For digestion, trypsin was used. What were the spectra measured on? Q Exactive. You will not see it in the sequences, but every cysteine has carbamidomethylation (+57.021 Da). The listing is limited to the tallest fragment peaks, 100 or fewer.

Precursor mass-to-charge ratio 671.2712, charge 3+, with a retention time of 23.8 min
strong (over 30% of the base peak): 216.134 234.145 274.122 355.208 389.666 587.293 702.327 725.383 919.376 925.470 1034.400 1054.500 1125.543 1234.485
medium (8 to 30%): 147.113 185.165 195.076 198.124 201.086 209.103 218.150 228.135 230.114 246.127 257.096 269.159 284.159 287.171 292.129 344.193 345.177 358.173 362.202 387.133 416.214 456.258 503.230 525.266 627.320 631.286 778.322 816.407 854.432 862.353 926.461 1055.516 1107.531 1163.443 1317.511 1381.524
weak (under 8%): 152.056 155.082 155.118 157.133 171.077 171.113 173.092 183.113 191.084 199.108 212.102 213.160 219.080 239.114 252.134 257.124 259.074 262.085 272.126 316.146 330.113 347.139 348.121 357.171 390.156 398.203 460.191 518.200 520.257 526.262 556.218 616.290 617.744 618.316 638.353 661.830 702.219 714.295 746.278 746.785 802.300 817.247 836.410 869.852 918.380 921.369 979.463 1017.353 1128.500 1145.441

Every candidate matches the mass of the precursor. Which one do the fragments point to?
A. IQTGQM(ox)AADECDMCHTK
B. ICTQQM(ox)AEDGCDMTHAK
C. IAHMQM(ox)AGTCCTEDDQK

ICTQQM(ox)AEDGCDMTHAK, candidate B.

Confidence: near certain
Peaks accounted for: y1 147.113; y2 218.150; y3 355.208; y4 456.258; y5 587.293; y6 702.327; y7 862.353; y8 919.376; y8²⁺ 460.191; y9 1034.400; y10 1163.443; y11 1234.485; y11²⁺ 617.744; y12 1381.524; y15²⁺ 869.852; b2 274.122; b4 503.230; b5 631.286; b6 778.322; y10-H2O 1145.441; y12-CH4SO 1317.511; y13-H2O²⁺ 746.278; y13-NH3²⁺ 746.785; a2 246.127; int M(ox)AE-H2O 330.113; int QM(ox)A 347.139; int M(ox)AE 348.121; int TQQ 358.173; int CTQQ 518.200